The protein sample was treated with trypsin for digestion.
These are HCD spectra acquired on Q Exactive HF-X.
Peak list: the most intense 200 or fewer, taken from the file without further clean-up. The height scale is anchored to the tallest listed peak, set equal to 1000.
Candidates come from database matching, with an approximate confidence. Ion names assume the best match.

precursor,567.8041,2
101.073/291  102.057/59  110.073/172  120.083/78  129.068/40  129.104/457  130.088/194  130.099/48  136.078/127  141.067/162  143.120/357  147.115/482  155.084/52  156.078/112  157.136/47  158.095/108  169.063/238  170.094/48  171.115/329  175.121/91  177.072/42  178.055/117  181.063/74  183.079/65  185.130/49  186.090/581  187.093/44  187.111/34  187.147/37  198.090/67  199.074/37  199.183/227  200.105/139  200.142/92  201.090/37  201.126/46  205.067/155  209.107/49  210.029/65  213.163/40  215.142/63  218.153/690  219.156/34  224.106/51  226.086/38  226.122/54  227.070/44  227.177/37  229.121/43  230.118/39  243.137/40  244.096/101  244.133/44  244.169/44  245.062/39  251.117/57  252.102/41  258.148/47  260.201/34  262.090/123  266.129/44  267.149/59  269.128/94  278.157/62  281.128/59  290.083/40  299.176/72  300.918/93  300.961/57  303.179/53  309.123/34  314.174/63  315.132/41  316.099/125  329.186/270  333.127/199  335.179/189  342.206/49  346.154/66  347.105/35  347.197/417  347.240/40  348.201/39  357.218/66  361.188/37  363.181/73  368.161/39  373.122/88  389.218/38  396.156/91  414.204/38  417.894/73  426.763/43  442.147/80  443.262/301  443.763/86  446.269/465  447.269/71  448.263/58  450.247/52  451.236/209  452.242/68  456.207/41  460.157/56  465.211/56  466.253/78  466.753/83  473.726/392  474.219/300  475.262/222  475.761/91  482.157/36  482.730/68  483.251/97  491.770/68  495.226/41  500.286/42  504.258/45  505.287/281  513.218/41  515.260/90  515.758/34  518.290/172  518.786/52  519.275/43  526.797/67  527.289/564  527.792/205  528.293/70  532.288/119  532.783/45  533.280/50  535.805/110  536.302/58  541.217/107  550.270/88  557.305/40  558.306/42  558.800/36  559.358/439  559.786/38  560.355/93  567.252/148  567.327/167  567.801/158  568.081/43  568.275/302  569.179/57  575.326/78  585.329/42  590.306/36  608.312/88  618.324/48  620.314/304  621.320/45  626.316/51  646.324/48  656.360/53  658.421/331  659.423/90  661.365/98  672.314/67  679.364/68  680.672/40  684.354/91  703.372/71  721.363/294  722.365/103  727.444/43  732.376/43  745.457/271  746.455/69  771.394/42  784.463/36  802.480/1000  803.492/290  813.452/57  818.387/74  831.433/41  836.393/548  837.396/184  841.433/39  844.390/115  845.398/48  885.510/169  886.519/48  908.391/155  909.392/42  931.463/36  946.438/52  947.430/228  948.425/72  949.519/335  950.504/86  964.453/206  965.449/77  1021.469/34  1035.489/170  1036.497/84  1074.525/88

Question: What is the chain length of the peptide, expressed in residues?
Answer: 11 residues in total.

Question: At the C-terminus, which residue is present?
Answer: Lysine, symbol K.

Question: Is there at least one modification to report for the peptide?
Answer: Yes, list oxidation on M3.

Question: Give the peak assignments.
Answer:
m/z 102.057: Imm-E
m/z 129.104: y(1)-H2O+
m/z 130.088: y(1)-NH3+
m/z 147.115: y(1)+
m/z 158.095: a(2)+
m/z 169.063: b(2)-NH3+
m/z 186.090: b(2)+
m/z 187.093: b(2)+ iso1
m/z 200.142: y(2)-H2O+
m/z 201.126: y(2)-NH3+
m/z 218.153: y(2)+
m/z 219.156: y(2)+ iso1
m/z 226.122: int. GSV-H2O
m/z 244.133: int. GSV
m/z 269.128: b(3)-CH4SO+
m/z 316.099: b(3)-NH3+
m/z 329.186: y(3)-H2O+
m/z 333.127: b(3)+
m/z 342.206: int. IVE
m/z 347.197: y(3)+
m/z 348.201: y(3)+ iso1
m/z 357.218: int. GSVI
m/z 373.122: b(4)-NH3+
m/z 443.262: y(9)-CH4SO++
m/z 443.763: y(9)-CH4SO++ iso1
m/z 446.269: y(4)+
m/z 447.269: y(4)+ iso1
m/z 460.157: b(5)-NH3+
m/z 466.253: y(9)-H2O++
m/z 466.753: y(9)-H2O++ iso1
m/z 475.262: y(9)++
m/z 475.761: y(9)++ iso1
m/z 500.286: y(10)-CH4SO++
m/z 532.288: y(10)++
m/z 535.805: parent-CH4SO++
m/z 536.302: parent-CH4SO++ iso1
m/z 558.800: parent-H2O++
m/z 559.358: y(5)+
m/z 567.801: parent++
m/z 658.421: y(6)+
m/z 659.423: y(6)+ iso1
m/z 672.314: b(7)-NH3+
m/z 727.444: y(7)-H2O+
m/z 745.457: y(7)+
m/z 746.455: y(7)+ iso1
m/z 784.463: y(8)-H2O+
m/z 802.480: y(8)+
m/z 885.510: y(9)-CH4SO+
m/z 886.519: y(9)-CH4SO+ iso1
m/z 949.519: y(9)+

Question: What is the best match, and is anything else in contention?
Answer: ANM[+15.9949]GSVIVEAK
Certainty: 0.99
Competing matches: -

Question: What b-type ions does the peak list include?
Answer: b2 and b3.

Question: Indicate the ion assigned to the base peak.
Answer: m/z 802.480 is due to y(8)+, that is, the last 8 residues (GSVIVEAK), charge 1+.

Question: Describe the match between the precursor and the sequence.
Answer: Theory gives m/z 567.7948; the error is then +16.4 ppm.

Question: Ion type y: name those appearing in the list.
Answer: y1, y2, y3, y4, y5, y6, y7, y8, y9 and y10.